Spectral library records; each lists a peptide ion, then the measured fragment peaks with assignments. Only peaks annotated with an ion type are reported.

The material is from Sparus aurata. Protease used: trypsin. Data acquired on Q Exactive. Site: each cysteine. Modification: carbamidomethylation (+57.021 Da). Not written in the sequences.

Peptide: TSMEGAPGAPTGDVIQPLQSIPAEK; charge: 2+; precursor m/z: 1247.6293
```
(226.12, 11) [internal QP]
(258.14, 6) [y2-H2O+]
(276.15, 6) [y2+]
(297.15, 5) [internal APGA]
(298.14, 8) [internal PAE]
(302.12, 5) [b3-H2O+]
(327.17, 6) [internal GAPT]
(339.20, 10) [internal IQP]
(347.19, 7) [y3+]
(371.15, 10) [internal PTGD]
(444.24, 100) [y4+]
(470.22, 6) [internal PTGDV]
(557.33, 7) [y5+]
(559.21, 20) [b6-H2O+]
(577.23, 8) [b6+]
(583.31, 8) [internal PTGDVI]
(644.36, 12) [y6+]
(731.30, 5) [b8+]
(772.42, 5) [y7+]
(784.33, 9) [b9-H2O+]
(802.34, 16) [b9+]
(959.51, 33) [y19++]
(960.02, 51) [y19++ isotope]
(982.55, 50) [y9+]
(1093.58, 12) [y10-NH3+]
(1110.61, 8) [y10+]
(1223.70, 15) [y11+]
(1238.61, 6) [parent-H2O++]
(1322.77, 7) [y12+]
(1494.81, 9) [y14+]
(1692.92, 42) [y16+]
(1693.91, 61) [y16+ isotope]
(1918.03, 28) [y19+]
(1919.03, 39) [y19+ isotope]
```
Reliability: 99%